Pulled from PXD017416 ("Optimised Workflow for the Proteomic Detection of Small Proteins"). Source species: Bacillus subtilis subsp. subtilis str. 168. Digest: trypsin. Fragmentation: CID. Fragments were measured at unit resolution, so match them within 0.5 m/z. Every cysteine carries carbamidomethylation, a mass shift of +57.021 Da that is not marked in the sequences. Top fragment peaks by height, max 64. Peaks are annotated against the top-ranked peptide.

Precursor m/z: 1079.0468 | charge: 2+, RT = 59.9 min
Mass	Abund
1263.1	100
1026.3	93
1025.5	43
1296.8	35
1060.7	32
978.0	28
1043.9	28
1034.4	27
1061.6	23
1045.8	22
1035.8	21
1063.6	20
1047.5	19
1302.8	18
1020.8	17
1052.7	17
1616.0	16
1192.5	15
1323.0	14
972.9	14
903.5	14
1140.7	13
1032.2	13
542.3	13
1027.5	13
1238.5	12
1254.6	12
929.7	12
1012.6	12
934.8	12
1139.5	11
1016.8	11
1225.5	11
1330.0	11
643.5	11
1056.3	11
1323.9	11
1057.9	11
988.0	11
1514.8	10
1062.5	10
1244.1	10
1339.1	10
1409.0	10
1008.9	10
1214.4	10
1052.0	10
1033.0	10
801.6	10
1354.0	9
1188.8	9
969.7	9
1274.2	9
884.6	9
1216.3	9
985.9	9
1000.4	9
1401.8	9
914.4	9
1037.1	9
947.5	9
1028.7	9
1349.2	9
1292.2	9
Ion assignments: {"b10": 1025.5, "y13": 1302.8, "b15": 1616.0, "y9": 903.5, "y6": 542.3, "b12": 1254.6, "b11": 1139.5, "y7": 643.5, "b14": 1514.8, "a9": 884.6, "b13": 1401.8}
Top hit: AVEQAELNGLNDFLTGPNAIA - 0.90
PTMs: none | Chemical formula: C94H149N25O33 | Precursor mass error: +1.9 ppm | Bond coverage: 7 of 20 | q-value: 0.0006 | Source protein: Large ribosomal subunit protein uL10 (rplJ, P42923) | Observed mass: 2156.079 Da | Termini: one end was not made by the enzyme